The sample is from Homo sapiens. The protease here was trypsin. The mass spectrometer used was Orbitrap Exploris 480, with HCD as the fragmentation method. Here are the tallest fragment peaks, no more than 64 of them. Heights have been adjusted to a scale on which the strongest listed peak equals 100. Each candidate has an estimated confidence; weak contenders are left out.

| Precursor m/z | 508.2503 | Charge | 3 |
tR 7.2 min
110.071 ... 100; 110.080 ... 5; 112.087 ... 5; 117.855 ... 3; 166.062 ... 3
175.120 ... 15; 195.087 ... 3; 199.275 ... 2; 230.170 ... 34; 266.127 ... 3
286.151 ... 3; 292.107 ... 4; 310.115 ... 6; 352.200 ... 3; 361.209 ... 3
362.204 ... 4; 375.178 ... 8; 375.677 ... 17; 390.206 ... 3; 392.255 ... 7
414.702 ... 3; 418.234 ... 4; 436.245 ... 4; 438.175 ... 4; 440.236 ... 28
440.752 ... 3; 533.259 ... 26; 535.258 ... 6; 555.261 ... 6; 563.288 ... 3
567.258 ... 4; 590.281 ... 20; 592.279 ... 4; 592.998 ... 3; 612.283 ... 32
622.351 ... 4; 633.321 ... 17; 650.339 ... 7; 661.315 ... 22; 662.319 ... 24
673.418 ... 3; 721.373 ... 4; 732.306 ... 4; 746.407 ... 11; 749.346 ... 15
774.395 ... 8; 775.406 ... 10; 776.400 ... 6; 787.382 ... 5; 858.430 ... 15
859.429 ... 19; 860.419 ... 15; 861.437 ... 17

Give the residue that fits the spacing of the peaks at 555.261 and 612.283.
The separation is 57.022, consistent with glycine (G) at residue mass 57.021.

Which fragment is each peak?
y1: 175.120
y3: 440.236
y4: 555.261
y5: 612.283
y6: 749.346
y6++: 375.178
b1: 361.209
b2: 418.234
b3: 533.259
b4: 590.281
b5: 661.315
b6: 774.395
y2-NH3: 286.151
y6-NH3: 732.306
a5: 633.321
a6: 746.407
internal HG: 195.087
internal HGD: 310.115
internal GDHQ: 438.175
H immonium: 110.071
R-NH3 immonium: 112.087
intact tag: 230.170

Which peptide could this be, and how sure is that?
(tmt)-MGN(deam)GALHGDHQR (99%)

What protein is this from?
Complement C1q tumor necrosis factor-related protein 3 (C1QTNF3, Q9BXJ4), residues 222 to 233.